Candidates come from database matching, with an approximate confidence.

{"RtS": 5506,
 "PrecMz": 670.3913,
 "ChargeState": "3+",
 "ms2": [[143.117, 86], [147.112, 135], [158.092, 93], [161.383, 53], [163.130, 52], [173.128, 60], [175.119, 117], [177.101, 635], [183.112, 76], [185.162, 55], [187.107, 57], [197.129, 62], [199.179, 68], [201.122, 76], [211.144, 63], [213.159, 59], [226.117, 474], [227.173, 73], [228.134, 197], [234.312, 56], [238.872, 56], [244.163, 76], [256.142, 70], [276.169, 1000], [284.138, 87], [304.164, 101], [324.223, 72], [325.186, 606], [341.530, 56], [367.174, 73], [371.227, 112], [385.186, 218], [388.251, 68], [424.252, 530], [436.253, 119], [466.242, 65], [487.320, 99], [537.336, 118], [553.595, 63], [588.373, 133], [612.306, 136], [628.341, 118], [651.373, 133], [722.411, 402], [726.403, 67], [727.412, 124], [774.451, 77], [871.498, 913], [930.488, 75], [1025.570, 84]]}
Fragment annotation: y1 +K 147.112; y3 +QI 388.251; y4 +V 487.320; y4 2+ 244.163; y5 +T 588.373; y6 +W 774.451; y7 +P 871.498; y7 2+ 436.253; b2 +[Carbamidomethyl]-FV 304.164; b5 +PQV 628.341; b6 +V 727.412; b9 +LNA 1025.570; y3-NH3 371.227; a1 177.101; a2 276.169; int(TV-CO) 173.128; int(TV-H2O) 183.112; int(VL-CO) 185.162; int(VP) 197.129; int(TV) 201.122; int(LP) 211.144; int(VL) 213.159; int(PQ) 226.117; int(QV) 228.134; int(PW-CO) 256.142; int(PW) 284.138; int(VPQ) 325.186; int(PWT-H2O) 367.174; int(PWT) 385.186; int(VPQV) 424.252; int(PQVVL) 537.336
Shortlist:
* [Carbamidomethyl]-FVPQVVLNALPWTVQIK (prob. 70%)
* none of these (prob. 30%)
Precursor neutral mass: 2008.152 Da

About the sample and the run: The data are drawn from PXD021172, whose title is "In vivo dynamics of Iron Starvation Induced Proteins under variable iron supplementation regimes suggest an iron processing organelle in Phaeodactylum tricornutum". The specimen is from Phaeodactylum tricornutum. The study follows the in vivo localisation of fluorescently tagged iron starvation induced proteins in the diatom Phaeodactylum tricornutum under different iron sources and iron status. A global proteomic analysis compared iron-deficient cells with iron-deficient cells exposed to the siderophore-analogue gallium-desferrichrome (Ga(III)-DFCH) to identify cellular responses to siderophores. The sample was digested using trypsin. Source instrument: Q Exactive Plus.